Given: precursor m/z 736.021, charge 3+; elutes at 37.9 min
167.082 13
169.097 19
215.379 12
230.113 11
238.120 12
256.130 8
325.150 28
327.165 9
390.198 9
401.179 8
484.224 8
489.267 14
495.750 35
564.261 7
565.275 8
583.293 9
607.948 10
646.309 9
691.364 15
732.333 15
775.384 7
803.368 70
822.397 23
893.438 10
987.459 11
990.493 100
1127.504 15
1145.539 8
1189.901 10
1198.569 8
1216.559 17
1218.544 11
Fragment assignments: 169.097 (int. AP) | 230.113 (int. SAA) | 238.120 (int. PSA-H2O) | 256.130 (int. PSA) | 327.165 (int. PSAA) | 390.198 (y3) | 489.267 (y4) | 495.750 (y9++) | 564.261 (b12-H2O++) | 691.364 (y6) | 732.333 (b7) | 803.368 (b8) | 822.397 (y7) | 893.438 (y8) | 987.459 (b10) | 990.493 (y9) | 1127.504 (b12-H2O) | 1216.559 (b13)
Proposed peptides:
1. KSTC[Carbamidomethyl]PSAAPSASAPAMTTVENK: 0.90
Elemental formula: C90H152N26O34S2
Share of listed intensity explained: 73%
Cleavages seen: 9 of 21
Species: Homo sapiens
Measured neutral mass: 2205.041 Da
Order taken from the database: K1-A7, P9-S10, A11-A13, E20-K22

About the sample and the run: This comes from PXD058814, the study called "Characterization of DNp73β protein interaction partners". This sample is of Homo sapiens origin. The sample: strain: Saos-2; material: cells; extract: co-immunoprecipitate. Digestion enzyme: trypsin. For these measurements the instrument was Q Exactive HF and fragmentation was done by HCD.